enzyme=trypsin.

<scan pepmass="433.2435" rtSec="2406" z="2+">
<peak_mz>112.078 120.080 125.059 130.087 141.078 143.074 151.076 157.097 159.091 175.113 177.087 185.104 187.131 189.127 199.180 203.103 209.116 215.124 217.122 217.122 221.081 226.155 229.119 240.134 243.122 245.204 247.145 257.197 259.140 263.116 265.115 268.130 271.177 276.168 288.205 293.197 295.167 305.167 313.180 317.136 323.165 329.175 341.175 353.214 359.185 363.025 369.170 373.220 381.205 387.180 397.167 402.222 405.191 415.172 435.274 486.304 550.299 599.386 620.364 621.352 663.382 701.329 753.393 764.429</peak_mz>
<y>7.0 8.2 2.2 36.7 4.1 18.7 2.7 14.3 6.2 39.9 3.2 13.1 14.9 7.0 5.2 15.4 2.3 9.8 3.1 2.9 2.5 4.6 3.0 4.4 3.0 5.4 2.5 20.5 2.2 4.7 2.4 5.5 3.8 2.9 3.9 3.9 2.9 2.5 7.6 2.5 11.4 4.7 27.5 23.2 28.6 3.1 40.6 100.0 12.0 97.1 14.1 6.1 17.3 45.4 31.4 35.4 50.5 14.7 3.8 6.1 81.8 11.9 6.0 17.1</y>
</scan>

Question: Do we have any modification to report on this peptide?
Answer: None to report.

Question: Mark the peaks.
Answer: 288.205 -> y2, 435.274 -> y3, 550.299 -> y4, 663.382 -> y5, 764.429 -> y6, 203.103 -> b2, 271.177 -> y2-NH3, 120.080 -> Imm-F

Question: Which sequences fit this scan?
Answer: TTLDFLR [0.98]

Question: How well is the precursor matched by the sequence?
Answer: Calculated m/z 433.2425 implies an error of +2.2 ppm.

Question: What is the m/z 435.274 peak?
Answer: The ion observed at m/z 435.274 is y3. It represents the last 3 residues (FLR), charge 1+.

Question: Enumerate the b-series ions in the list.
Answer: b2.

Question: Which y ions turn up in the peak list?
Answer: y2, y3, y4, y5 and y6.